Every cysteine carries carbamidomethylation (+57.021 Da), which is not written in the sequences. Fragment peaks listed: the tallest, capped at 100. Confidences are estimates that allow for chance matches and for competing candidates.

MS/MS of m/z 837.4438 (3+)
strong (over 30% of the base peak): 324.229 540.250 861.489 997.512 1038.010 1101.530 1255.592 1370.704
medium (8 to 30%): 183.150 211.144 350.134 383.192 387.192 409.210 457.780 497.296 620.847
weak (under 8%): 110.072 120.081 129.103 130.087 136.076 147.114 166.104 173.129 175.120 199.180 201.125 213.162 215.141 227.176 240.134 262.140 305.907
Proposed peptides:
1) IPILYGEVEKLEESAVTVMFDK (0.90)
Molecular formula: C115H184N24O36S
Monoisotopic mass: 2509.3026 Da
Protein: Methionine adenosyltransferase 2 subunit beta (MAT2B, Q9NZL9)
Protein positions: 182-203
Species: Homo sapiens
Precursor neutral mass: 2509.310 Da
Order not fixed by the main ion series: I1-P2, L4-L11, S14-V18
Peak annotations: 1255.592 (y11), 540.250 (y4), 997.512 (y9), 324.229 (b3), 211.144 (b2), 183.150 (a2), 409.210 (y3), 350.134 (int. YGE), 387.192 (int. ESAV), 129.103 (y1-H2O), 227.176 (int. IL), 120.081 (imm. F), 262.140 (y2), 201.125 (int. VT), 136.076 (imm. Y), 199.180 (int. IL-CO), 147.114 (y1), 173.129 (int. VT-CO), 130.087 (y1-NH3)

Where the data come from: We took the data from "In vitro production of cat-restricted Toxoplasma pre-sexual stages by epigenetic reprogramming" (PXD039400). The study covers Homo sapiens and Toxoplasma gondii RH. Sample conditions: strain: RH AP2XII-1 mAID / AP2XI-2 mAID; material: infected human foreskin fibroblast cells; genotype: AP2XII-1 and AP2XI-2 conditional double knockdown (auxin-inducible degron); treatment: indole-3-acetic acid (AP2 depletion); time: 48 h; medium: DMEM with 10% fetal bovine serum. The enzyme used for digestion was trypsin. Data acquired on Q Exactive HF.